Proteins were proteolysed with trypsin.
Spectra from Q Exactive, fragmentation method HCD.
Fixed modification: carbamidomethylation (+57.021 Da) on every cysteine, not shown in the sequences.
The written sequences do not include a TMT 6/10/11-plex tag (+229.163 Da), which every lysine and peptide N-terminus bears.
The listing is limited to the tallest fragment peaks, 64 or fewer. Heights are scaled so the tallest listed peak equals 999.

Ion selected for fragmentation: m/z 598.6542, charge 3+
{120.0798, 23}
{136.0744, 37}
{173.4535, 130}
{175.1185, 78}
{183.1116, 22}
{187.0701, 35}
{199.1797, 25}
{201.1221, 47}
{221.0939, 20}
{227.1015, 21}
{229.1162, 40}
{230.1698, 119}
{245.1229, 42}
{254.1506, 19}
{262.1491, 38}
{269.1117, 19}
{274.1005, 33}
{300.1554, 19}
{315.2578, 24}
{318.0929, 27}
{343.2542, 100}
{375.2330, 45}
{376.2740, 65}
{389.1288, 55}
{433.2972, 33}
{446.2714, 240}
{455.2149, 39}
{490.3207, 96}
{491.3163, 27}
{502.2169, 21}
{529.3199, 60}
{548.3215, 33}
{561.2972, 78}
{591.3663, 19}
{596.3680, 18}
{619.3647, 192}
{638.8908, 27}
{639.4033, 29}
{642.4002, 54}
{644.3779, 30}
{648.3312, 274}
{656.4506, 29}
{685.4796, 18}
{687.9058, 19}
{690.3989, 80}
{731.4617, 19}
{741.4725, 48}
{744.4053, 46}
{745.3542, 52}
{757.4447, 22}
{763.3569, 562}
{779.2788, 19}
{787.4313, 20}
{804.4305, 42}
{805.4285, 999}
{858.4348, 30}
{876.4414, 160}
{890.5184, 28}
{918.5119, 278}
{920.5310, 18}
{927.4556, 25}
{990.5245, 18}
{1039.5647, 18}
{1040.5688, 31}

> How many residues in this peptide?
The peptide is 14 residues long.

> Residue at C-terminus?
The residue is arginine (R).

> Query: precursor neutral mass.
1792.941 Da, calculated as (m/z − 1.00728) × 3.

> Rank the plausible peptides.
1. IFEADLLDSDAISR - 99%

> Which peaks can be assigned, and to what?
805.43 (b5), 763.36 (y7), 918.51 (b6), 648.33 (y6), 446.27 (y4), 619.36 (b3), 876.44 (y8), 230.17 (cleaved tag), 343.25 (b1), 490.32 (b2), 690.40 (b4), 561.30 (y5), 175.12 (y1), 389.13 (internal-DSDA), 201.12 (internal-IS), 375.23 (y3), 245.12 (y2-NH3), 229.12 (internal-DL), 262.15 (y2), 187.07 (internal-AD), 274.10 (internal-SDA), 858.43 (y8-H2O), 890.52 (a6), 318.09 (internal-DSD), 315.26 (a1), 120.08 (Imm-F), 183.11 (internal-IS-H2O), 300.16 (internal-ADL), 591.37 (a3)